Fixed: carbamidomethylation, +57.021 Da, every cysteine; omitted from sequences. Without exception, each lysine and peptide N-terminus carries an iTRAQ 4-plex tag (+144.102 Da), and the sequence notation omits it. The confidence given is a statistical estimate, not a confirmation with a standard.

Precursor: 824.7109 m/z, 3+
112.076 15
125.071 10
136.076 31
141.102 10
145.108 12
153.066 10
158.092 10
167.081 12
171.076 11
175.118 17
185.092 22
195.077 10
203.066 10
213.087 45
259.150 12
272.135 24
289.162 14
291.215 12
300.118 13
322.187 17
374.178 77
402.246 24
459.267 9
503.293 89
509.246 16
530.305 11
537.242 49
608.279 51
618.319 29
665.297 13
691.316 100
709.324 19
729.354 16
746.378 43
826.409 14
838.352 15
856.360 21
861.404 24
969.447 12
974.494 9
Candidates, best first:
  NDYATM[Oxidation]LPDSTEIDQDTINR [0.99]
Monoisotopic mass: 2471.1244 Da
Precursor mass error: -5.5 ppm
Backbone bonds with an ion: 15 of 19
Order not fixed by the main ion series: P8-E12
Fragment matches:
112.076 15 ?
125.071 10 ?
136.076 31 Imm-Y
141.102 10 ?
145.108 12 tag ion
153.066 10 ?
158.092 10 y1-NH3
167.081 12 ?
171.076 11 ?
175.118 17 y1
185.092 22 internal-PD-CO
195.077 10 ?
203.066 10 internal-DS
213.087 45 internal-PD
259.150 12 b1
272.135 24 y2-NH3
289.162 14 y2
291.215 12 ?
300.118 13 internal-PDS
322.187 17 ?
374.178 77 b2
402.246 24 y3
459.267 9 ?
503.293 89 y4
509.246 16 a3
530.305 11 ?
537.242 49 b3
608.279 51 b4
618.319 29 y5
665.297 13 ?
691.316 100 b5-H2O
709.324 19 b5
729.354 16 y6-NH3
746.378 43 y6
826.409 14 ?
838.352 15 b6-H2O
856.360 21 b6
861.404 24 y7
969.447 12 b7
974.494 9 y8

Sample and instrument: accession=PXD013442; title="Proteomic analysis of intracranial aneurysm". Organism: Homo sapiens. Experimental condition: material: brain vessel tissue; groups in itraq mix: control and three intracranial aneurysm subgroups (pooled). Protease used: trypsin. Mass spectrometer: LTQ Orbitrap. Fragmentation method: HCD.